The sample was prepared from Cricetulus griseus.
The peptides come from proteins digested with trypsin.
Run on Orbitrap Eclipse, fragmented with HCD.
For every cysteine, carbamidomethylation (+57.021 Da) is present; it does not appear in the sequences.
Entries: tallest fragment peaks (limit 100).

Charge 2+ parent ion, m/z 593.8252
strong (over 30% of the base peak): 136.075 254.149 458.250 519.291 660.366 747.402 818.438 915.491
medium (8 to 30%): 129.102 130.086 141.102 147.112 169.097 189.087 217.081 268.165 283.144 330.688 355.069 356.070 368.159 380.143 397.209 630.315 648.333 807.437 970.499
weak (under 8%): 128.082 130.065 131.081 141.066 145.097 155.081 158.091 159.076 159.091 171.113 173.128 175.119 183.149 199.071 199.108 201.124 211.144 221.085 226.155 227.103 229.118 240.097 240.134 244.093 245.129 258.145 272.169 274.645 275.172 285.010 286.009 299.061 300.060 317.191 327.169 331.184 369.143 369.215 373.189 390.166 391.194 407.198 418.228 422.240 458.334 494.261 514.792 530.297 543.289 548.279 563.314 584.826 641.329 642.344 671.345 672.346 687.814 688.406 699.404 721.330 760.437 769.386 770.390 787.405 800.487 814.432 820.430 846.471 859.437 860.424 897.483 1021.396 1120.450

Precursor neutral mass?
Subtract 1.00728 from the m/z and multiply the result by 2: 1185.636 Da.

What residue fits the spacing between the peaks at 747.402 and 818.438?
The distance between the peaks is 71.036, which fits the residue mass of alanine (A), 71.037.

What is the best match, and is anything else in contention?
GTLPAVEPFQK [high, 99%]

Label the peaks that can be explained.
y1-H2O at 129.102, y1-NH3 at 130.086, a2 at 131.081, b2-H2O at 141.066, PA-CO internal at 141.102, y1 at 147.112, b2 at 159.076, PA internal at 169.097, AV internal at 171.113, LP-CO internal at 183.149, EP-CO internal at 199.108, VE-CO internal at 201.124, LP internal at 211.144, EP internal at 227.103, VE internal at 229.118, PF internal at 245.129, b3-H2O at 254.149, y2-NH3 at 258.145, PAV internal at 268.165, y2 at 275.172, b4 at 369.215, PFQ internal at 373.189, PAVE internal at 397.209, y3 at 422.240, y8++ at 458.250, PAVEP internal at 494.261, y9++ at 514.792, y4 at 519.291, precursor-H2O++ at 584.826, PAVEPF internal at 641.329, y5 at 648.333, y6 at 747.402, y7 at 818.438, y8-H2O at 897.483, y8 at 915.491

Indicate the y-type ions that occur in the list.
y1, y2, y3, y4, y5, y6, y7, y8 and y9.

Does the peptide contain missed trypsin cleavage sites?
Zero.

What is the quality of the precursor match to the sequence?
Error -3.0 ppm vs. calculated m/z 593.8270.